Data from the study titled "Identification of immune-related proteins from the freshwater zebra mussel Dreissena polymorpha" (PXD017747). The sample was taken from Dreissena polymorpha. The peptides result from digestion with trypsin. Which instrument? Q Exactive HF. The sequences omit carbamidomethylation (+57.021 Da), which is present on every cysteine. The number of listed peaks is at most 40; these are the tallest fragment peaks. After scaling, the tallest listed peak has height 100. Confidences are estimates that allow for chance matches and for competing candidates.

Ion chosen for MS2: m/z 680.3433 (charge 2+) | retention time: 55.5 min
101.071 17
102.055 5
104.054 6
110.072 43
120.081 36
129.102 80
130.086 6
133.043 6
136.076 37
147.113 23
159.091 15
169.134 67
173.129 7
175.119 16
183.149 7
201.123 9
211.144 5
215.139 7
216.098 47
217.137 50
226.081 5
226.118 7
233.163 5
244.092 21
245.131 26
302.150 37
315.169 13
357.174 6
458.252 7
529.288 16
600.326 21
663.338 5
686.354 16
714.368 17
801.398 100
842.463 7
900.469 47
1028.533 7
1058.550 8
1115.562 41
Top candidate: LMSQVSNAARPW
Estimated confidence: 99%
Mods: none
Theoretical neutral mass: 1358.6765 Da
Mass error: -3.3 ppm
Protein: Alpha-2-macroglobulin (DPMN_107739, A0A9D4K7I7)
Termini: one end was not made by the enzyme
Residues whose order the peaks leave open: L1-M2, P11-W12
Assignments:
m/z 101.071: imm(Q)
m/z 104.054: imm(M)
m/z 159.091: imm(W)
m/z 216.098: int SQ
m/z 217.137: a2+
m/z 245.131: b2+
m/z 302.150: y2+
m/z 315.169: int SQV
m/z 458.252: y3+
m/z 529.288: y4+
m/z 600.326: y5+
m/z 714.368: y6+
m/z 801.398: y7+
m/z 900.469: y8+
m/z 1028.533: y9+
m/z 1058.550: b10+
m/z 1115.562: y10+